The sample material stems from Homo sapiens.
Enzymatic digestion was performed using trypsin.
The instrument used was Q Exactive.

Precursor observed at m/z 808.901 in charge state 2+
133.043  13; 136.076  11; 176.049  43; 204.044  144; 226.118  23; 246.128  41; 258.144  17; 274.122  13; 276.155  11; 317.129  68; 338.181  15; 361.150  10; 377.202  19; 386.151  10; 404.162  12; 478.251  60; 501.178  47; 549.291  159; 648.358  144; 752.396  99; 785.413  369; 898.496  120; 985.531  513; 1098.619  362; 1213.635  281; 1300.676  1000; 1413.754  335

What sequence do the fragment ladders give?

A precursor at m/z 808.901 with charge 2+ means a neutral mass of 1615.787 Da.

Reading from the C-terminal end, the y series starts at water plus a proton (19.018):
y2 276.155: +257.137 = a gap (could be E + K, or R + T, in either order)
y3 377.202: +101.047 = T
y4 478.251: +101.049 = T
y5 549.291: +71.040 = A
y6 648.358: +99.067 = V
y7 785.413: +137.055 = H
y8 898.496: +113.083 = L/I
y9 985.531: +87.035 = S
y10 1098.619: +113.088 = L/I
y11 1213.635: +115.016 = D
y12 1300.676: +87.041 = S
y13 1413.754: +113.078 = L/I
How far from the last y ion to MH+? 203.04 = C(+57.02) with the terminal +43.01

b ladder, read from the N-terminal end, beginning with a proton (1.007):
b1 204.044: +203.037 = C(+57.02) with the terminal +43.01
b2 317.129: +113.085 = L/I
b3 404.162: +87.033 = S

From these steps alone: (carb)-C(cam)LSDLSLHVATT[257.137]. Any L could be I.

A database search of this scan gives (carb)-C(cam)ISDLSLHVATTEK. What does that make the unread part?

- EK: calculated 257.138, observed 257.137
Peptide mass: 1615.788 Da (calculated).

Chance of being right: 0.90
What each peak is:
133.043 C(cam) immonium
176.049 a1+
204.044 b1+
258.144 y2-H2O+
276.155 y2+
317.129 b2+
338.181 int SLH
377.202 y3+
386.151 b3-H2O+
404.162 b3+
478.251 y4+
501.178 b4-H2O+
549.291 y5+
648.358 y6+
785.413 y7+
898.496 y8+
985.531 y9+
1098.619 y10+
1213.635 y11+
1300.676 y12+
1413.754 y13+